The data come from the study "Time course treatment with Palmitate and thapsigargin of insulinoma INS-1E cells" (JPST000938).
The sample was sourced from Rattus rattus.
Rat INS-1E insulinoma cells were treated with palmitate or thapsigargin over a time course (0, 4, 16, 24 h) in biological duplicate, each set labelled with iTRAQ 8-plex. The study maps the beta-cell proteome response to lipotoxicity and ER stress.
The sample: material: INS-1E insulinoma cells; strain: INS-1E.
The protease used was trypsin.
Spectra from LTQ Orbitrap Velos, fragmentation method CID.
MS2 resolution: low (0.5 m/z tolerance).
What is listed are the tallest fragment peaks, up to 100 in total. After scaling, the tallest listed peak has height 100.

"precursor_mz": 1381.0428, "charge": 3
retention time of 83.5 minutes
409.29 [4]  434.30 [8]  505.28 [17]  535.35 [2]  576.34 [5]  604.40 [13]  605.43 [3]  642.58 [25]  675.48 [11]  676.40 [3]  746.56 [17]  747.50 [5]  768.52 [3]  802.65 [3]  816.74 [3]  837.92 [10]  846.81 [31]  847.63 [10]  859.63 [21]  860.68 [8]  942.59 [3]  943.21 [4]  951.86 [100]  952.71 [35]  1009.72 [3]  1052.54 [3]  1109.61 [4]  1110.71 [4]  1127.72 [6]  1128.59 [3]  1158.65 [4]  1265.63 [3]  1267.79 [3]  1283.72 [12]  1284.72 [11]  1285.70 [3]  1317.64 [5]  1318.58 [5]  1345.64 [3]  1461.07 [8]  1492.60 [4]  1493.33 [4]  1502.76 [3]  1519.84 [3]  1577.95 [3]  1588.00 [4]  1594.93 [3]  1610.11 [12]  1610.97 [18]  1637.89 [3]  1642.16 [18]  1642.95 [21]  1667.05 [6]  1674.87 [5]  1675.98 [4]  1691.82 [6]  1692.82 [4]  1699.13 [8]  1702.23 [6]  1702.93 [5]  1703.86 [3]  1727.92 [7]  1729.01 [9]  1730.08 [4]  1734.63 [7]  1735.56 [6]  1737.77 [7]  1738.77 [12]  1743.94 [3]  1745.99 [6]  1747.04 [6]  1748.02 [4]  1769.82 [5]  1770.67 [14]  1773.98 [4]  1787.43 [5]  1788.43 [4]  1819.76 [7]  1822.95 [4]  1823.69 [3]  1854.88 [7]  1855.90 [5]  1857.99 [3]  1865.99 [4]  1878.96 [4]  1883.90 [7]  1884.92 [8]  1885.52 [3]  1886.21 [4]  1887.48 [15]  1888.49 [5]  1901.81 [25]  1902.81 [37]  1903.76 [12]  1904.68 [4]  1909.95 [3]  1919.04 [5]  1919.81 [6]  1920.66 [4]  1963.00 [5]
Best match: [iTRAQ8plex]-EAVAALPSDVTTQSVM[Oxidation]GFDPLPPVDTIYSYVRPER
Assignment confidence: firm, 99%
Modified residues: an iTRAQ 8-plex tag on the N-terminus and oxidation on M16 | Chemical formula: C178[13C]7H290N45[15N]O59S | Intensity explained: 37% | Bonds covered: 14 of 34 | Residues the ladder does not order: P7-D9, V10-Q13, S14-V15, M16-D19, P20-L21, P23-D25, T26-I27, Y28-R35
Fragment matches:
m/z 535.35: y8²⁺
m/z 1283.72: y10
m/z 642.58: y10²⁺
m/z 1594.93: y13
m/z 1691.82: y14
m/z 951.86: y16²⁺
m/z 1642.16: y29²⁺
m/z 434.30: b1
m/z 505.28: b2
m/z 604.40: b3
m/z 675.48: b4
m/z 746.56: b5
m/z 859.63: b6
m/z 1158.65: b9
m/z 1588.00: b13
m/z 1773.98: b15
m/z 1052.54: y8-NH3
m/z 576.34: a3
m/z 1745.99: a15
m/z 605.43: b3 iso1
m/z 676.40: b4 iso1
m/z 747.50: b5 iso1
m/z 860.68: b6 iso1
m/z 1284.72: y10 iso1
m/z 1692.82: y14 iso1